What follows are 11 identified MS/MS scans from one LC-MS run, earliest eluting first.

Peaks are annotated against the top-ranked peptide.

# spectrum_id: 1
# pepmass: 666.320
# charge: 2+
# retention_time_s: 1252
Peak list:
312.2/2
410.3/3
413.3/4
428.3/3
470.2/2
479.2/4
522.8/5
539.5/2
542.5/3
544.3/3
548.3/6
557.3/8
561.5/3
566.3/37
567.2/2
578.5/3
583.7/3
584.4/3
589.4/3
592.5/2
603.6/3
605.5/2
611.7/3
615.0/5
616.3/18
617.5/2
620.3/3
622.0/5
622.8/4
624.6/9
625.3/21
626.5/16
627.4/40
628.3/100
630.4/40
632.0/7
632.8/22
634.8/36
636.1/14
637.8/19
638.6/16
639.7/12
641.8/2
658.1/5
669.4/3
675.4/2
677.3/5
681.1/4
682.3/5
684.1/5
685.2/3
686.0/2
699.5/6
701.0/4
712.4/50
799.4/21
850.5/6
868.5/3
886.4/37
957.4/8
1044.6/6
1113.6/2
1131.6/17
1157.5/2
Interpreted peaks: 312.2 y2 +HR | 413.3 y3 +T | 544.3 y4 +M | 712.4 y6 +PA | 799.4 y7 +S | 886.4 y8 +S | 957.4 y9 +A | 479.2 y9²⁺ | 1044.6 y10 +S | 522.8 y10²⁺ | 1131.6 y11 +S | 566.3 y11²⁺ | 616.3 y12²⁺ +V | 620.3 b7 | 1157.5 b12 | 868.5 y8-H2O | 1113.6 y11-H2O | 557.3 y11-H2O²⁺ | 428.3 b5-H2O
Matches:
* TVSSASSPAMTHR	99%

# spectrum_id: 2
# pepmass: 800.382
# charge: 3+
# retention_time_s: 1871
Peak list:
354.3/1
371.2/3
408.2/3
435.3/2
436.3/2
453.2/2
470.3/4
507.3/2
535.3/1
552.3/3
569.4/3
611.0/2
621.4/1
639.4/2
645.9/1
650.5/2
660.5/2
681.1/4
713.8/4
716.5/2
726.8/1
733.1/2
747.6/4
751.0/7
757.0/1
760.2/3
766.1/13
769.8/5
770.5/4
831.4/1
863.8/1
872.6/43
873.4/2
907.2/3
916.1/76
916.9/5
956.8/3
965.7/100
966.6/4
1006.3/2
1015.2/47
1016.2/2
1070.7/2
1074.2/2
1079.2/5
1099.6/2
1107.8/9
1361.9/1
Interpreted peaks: 681.1 y12²⁺ | 760.2 y14²⁺ +SA | 872.6 y16²⁺ +PQ | 916.1 y17²⁺ +S | 965.7 y18²⁺ +V | 1015.2 y19²⁺ +V | 1079.2 y20²⁺ +Q | 1107.8 y21²⁺ +G | 371.2 b4 | 470.3 b5 +V | 569.4 b6 +V | 751.0 y14-H2O²⁺ | 907.2 y17-H2O²⁺ | 453.2 b5-NH3 | 552.3 b6-NH3 | 639.4 b7-NH3
Matches:
* NAGQVVSPQSAPAC[+57.0215]AENKNDVSR	90%

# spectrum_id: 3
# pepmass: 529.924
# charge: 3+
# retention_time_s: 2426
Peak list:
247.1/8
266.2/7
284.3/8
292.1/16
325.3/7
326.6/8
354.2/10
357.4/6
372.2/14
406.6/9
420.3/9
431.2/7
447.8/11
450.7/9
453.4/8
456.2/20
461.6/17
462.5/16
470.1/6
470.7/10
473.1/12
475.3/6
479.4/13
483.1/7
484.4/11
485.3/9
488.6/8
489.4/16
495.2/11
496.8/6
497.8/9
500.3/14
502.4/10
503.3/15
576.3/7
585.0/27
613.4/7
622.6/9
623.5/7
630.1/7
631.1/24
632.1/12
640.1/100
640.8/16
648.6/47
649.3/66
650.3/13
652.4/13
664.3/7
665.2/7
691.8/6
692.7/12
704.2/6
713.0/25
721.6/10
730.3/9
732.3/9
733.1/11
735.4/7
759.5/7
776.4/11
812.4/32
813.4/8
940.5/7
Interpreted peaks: 284.3 y2 +HK | 431.2 y3 +F | 649.3 y5 +MS | 812.4 y6 +Y | 406.6 y6²⁺ | 940.5 y7 +Q | 357.4 y8³⁺ +E | 585.0 y9²⁺ +V | 648.6 y10²⁺ +Q | 292.1 b2 +YK | 420.3 b3 +Q | 776.4 b6 +VEQ | 721.6 b11²⁺ | 266.2 y2-H2O | 500.3 y4-H2O | 640.1 y10-H2O²⁺ | 470.7 y7²⁺ or b7²⁺ | 650.3 y5 isotope | 813.4 y6 isotope
Matches:
* YKQVEQYMSFHK	99%

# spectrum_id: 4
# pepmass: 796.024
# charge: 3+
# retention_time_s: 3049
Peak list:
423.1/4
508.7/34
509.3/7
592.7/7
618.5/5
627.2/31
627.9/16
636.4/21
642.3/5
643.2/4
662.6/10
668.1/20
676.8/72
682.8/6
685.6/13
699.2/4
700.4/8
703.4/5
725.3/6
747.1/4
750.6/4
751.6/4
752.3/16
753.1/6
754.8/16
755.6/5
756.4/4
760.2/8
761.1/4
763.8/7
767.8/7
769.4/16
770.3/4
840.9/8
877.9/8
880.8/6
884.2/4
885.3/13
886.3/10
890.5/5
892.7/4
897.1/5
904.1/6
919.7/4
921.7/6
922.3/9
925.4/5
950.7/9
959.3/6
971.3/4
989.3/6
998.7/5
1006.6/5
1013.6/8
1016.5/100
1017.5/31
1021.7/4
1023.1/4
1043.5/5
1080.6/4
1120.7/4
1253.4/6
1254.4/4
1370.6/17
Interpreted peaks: 618.5 y6 | 1016.5 y10 | 508.7 y10²⁺ | 751.6 y15²⁺ | 642.3 b5 | 699.2 b6 +G | 885.3 b7 +W | 1013.6 b8 +Q | 636.4 b11²⁺ +GNS | 1370.6 b12 +V | 685.6 b12²⁺ | 1120.7 b21²⁺ | 627.2 b11-H2O²⁺ | 676.8 b12-H2O²⁺ | 1017.5 y10 isotope
Matches:
* [+42.0106]-M[+15.9949]DHSLGWQGNSVPEDGTEAGIK	90%

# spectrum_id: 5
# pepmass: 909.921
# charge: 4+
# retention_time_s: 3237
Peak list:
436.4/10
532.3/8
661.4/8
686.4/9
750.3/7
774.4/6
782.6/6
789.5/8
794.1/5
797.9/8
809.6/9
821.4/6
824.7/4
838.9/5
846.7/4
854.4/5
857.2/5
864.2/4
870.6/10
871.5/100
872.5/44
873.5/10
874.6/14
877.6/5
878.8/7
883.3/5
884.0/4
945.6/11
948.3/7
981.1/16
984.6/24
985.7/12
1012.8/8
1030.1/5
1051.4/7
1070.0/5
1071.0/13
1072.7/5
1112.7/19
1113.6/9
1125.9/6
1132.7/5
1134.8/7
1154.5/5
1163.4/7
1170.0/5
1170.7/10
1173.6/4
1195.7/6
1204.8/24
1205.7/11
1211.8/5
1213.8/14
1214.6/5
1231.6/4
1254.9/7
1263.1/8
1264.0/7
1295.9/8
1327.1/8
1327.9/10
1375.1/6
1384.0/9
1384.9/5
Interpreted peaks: 532.3 y4 | 661.4 y5 +E | 774.4 y6 +L | 871.5 y7 +P | 436.4 y7²⁺ | 984.6 y8 +L | 1112.7 y9 +Q | 1211.8 y10 +V | 945.6 y16²⁺ | 981.1 y17²⁺ +A | 686.4 b6 | 1072.7 b9 +KEE | 782.6 b13²⁺ | 874.6 b15²⁺ +LA | 1012.8 b17²⁺ +M[+15.9949]E | 1070.0 b18²⁺ +D | 1213.8 b21²⁺ +EGT | 809.6 b21³⁺ | 1263.1 b22²⁺ +V | 1327.1 b23²⁺ +Q | 1384.0 b24²⁺ +L | 1204.8 b21-H2O²⁺ | 1173.6 a10 | 872.5 y7 isotope | 985.7 y8 isotope | 1113.6 y9 isotope
Matches:
* KLEDAEKEEEQSM[+15.9949]LAM[+15.9949]EDEGTVQLPLEGHYR	99%

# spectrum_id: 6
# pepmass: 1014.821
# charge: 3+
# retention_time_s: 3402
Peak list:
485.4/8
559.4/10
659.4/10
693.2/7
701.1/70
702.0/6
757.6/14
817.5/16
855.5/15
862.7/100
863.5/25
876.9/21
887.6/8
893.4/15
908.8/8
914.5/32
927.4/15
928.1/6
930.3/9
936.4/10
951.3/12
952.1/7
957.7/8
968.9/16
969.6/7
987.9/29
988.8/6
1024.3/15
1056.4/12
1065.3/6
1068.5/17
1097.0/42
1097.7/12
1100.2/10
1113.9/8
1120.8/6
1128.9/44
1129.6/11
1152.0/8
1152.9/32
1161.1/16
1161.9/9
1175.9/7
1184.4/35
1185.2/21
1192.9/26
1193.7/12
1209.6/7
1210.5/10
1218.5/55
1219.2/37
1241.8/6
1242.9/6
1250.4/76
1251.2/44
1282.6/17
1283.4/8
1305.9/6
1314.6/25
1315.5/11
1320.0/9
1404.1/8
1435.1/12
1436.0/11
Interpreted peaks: 559.4 y5 | 817.5 y7 +EE | 701.1 y12²⁺ | 757.6 y13²⁺ +L | 862.7 y15²⁺ +PL | 927.4 y16²⁺ +E | 1100.2 y19²⁺ +AQM[+15.9949] | 1128.9 y20²⁺ +G | 1192.9 y21²⁺ +Q | 1250.4 y22²⁺ +D | 1314.6 y23²⁺ +K | 659.4 b5 | 1242.9 b21²⁺ | 914.5 y24³⁺ or y8-H2O | 1435.1 y25²⁺ or b25²⁺
Matches:
* [+42.0106]-MEIKDQGAQM[+15.9949]EPLLPTRNDEEAVVDR	95%

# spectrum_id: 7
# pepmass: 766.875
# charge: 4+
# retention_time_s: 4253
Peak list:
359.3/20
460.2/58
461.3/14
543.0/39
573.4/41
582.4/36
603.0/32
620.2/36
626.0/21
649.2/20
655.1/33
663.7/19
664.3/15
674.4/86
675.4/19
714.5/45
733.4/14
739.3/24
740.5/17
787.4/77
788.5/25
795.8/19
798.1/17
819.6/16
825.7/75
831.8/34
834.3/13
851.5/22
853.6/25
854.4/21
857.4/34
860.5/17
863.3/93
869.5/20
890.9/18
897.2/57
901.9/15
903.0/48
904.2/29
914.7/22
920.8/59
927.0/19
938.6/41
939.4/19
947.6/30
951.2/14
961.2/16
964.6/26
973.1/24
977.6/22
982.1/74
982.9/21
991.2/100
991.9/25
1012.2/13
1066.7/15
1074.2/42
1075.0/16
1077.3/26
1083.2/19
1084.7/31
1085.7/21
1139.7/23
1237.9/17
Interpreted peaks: 359.3 y3 +AIR | 460.2 y4 +T | 573.4 y5 +L | 674.4 y6 +T | 787.4 y7 +L | 1084.7 y10 +PSI | 543.0 y10²⁺ | 819.6 y15²⁺ | 582.4 b9²⁺ | 663.7 b10²⁺ +Y | 714.5 b11²⁺ +T | 795.8 b12²⁺ +Y | 853.6 b13²⁺ +D | 603.0 b14³⁺ +T | 947.6 b15²⁺ +S | 991.2 b16²⁺ +S | 1083.2 b18²⁺ +PS | 1139.7 b19²⁺ +I | 831.8 b21³⁺ +LT | 903.0 b23³⁺ +LT | 1066.7 y10-H2O | 461.3 y4 isotope | 675.4 y6 isotope | 788.5 y7 isotope | 1085.7 y10 isotope
Matches:
* SC[+57.0215]HRFEQAFYTYDTSSPSILTLTAIR	99%

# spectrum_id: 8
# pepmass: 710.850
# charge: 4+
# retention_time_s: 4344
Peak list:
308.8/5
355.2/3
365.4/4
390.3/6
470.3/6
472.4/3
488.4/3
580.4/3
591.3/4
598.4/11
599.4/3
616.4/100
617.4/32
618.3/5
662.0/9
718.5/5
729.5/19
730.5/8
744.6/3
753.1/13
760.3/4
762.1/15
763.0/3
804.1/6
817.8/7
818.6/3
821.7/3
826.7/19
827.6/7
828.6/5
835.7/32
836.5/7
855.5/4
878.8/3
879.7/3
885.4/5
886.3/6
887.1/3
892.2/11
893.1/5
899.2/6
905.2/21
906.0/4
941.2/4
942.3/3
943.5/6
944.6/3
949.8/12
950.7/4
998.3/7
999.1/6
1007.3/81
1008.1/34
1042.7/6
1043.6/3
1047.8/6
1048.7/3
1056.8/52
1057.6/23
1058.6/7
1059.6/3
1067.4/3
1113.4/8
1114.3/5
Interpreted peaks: 390.3 y3 +KDK | 616.4 y5 +PE | 729.5 y6 +I | 943.5 y8 +DV | 905.2 y23³⁺ | 855.5 b7 | 662.0 b11²⁺ | 718.5 b12²⁺ +L | 762.1 b13²⁺ +S | 835.7 b14²⁺ +F | 892.2 b15²⁺ +L | 949.8 b16²⁺ +D | 1007.3 b17²⁺ +D | 1056.8 b18²⁺ +V | 1113.4 b19²⁺ +I | 598.4 y5-H2O | 753.1 b13-H2O²⁺ | 826.7 b14-H2O²⁺ | 617.4 y5 isotope | 730.5 y6 isotope | 944.6 y8 isotope
Matches:
* KGMDYLFSQHDLSFLDDVIPEKDK	99%

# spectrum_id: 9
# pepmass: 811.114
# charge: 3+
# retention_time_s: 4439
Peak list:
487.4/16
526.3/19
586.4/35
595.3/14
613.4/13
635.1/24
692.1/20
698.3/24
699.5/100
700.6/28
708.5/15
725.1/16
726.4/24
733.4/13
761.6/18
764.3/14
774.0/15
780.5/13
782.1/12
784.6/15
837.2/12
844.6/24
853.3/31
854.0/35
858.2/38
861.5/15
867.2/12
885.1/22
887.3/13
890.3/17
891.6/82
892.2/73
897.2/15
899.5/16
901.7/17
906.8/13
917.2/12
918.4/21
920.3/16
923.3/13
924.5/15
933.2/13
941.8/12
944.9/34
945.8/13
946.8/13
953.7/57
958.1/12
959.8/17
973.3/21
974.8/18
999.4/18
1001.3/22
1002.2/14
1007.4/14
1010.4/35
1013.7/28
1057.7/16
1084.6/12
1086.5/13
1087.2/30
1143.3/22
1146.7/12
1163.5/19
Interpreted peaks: 487.4 y4 | 586.4 y5 +V | 699.5 y6 +I | 899.5 y8 +SI | 1013.7 y9 +N | 1084.6 y10 +A | 635.1 y12²⁺ +PS | 692.1 y13²⁺ +N | 853.3 y15²⁺ +C[+57.0215]Y | 953.7 y17²⁺ +SL | 1010.4 y18²⁺ +L | 526.3 b5 | 613.4 b6 +S | 726.4 b7 +L | 1163.5 b10 +C[+57.0215]YN | 867.2 b16²⁺ | 973.3 b18²⁺ +IV | 1086.5 b20²⁺ +NI | 1143.3 b21²⁺ +I | 595.3 b6-H2O | 708.5 b7-H2O | 858.2 b16-H2O²⁺ | 700.6 y6 isotope
Matches:
* GELLLSLC[+57.0215]YNPSANSIIVNIIK	99%

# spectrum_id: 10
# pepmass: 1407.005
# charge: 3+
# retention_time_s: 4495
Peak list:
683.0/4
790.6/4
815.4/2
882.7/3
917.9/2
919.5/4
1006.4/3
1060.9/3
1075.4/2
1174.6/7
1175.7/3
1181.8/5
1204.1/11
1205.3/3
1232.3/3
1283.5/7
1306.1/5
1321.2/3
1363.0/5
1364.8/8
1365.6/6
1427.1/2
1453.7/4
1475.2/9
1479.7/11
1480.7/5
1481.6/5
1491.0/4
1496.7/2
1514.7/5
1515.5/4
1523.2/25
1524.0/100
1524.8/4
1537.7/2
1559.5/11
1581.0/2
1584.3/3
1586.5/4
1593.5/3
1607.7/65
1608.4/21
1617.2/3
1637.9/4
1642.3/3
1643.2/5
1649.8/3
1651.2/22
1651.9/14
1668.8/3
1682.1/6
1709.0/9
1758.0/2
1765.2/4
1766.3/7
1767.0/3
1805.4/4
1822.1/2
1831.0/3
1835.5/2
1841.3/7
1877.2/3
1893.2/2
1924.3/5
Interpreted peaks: 790.6 y6 | 1364.8 y11 | 683.0 y11²⁺ | 1479.7 y12 +D | 1649.8 y14 +AV | 1181.8 y20²⁺ | 1232.3 y21²⁺ +T | 1475.2 y25²⁺ | 1523.2 y26²⁺ +P | 1607.7 y28²⁺ +PA | 1006.4 b9 | 1174.6 b11 +PA | 1496.7 b14 +PPQ | 1321.2 b24²⁺ | 1651.2 y29²⁺ or b30²⁺ | 1175.7 b11 isotope | 1365.6 y11 isotope | 1480.7 y12 isotope
Matches:
* FILGEEDDSPAPPQLFTELDELLAVDGQEMEWKETAR	90%

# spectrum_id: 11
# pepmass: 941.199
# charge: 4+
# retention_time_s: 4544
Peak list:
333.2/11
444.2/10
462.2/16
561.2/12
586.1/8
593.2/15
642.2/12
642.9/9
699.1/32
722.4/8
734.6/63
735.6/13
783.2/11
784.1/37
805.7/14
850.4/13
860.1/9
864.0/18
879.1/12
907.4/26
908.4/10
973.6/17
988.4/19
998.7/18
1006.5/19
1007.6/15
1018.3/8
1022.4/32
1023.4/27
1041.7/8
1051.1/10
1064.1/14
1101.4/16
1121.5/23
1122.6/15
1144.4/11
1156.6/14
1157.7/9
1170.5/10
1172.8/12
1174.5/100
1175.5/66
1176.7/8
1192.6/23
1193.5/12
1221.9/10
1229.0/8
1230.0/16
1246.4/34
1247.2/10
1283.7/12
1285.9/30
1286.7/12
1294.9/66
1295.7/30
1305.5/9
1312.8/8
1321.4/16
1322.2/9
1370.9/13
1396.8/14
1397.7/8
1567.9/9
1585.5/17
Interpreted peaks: 333.2 y2 +WK | 462.2 y3 +E | 593.2 y4 +M | 722.4 y5 +E | 850.4 y6 +Q | 907.4 y7 +G | 1022.4 y8 +D | 1121.5 y9 +V | 1192.6 y10 +A | 1305.5 y11 +L | 1246.4 y21²⁺ | 1294.9 y22²⁺ +P | 1006.5 b9 | 1174.5 b11 +PA | 879.1 b16²⁺ | 1172.8 b21²⁺ | 1229.0 b22²⁺ +L | 1285.9 b23²⁺ +L | 1370.9 b25²⁺ +AV | 1585.5 b29²⁺ | 444.2 y3-H2O | 988.4 b9-H2O | 1041.7 b19-H2O²⁺ | 1321.4 b24²⁺ or y23-H2O²⁺ | 908.4 y7 isotope | 1007.6 b9 isotope | 1122.6 y9 isotope | 1175.5 b11 isotope | 1193.5 y10 isotope
Matches:
* FILGEEDDSPAPPQLFTELDELLAVDGQEMEWK	90%

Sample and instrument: The study's record names Mus musculus and Rattus norvegicus. The sample: material: brain membrane fraction; treatment: affinity purification with anti-TAFA2; method: Orbitrap Elite, CID top10. Cleaved with trypsin. The fragments were produced by CID. Fragments were measured at unit resolution, so match them within 0.5 m/z.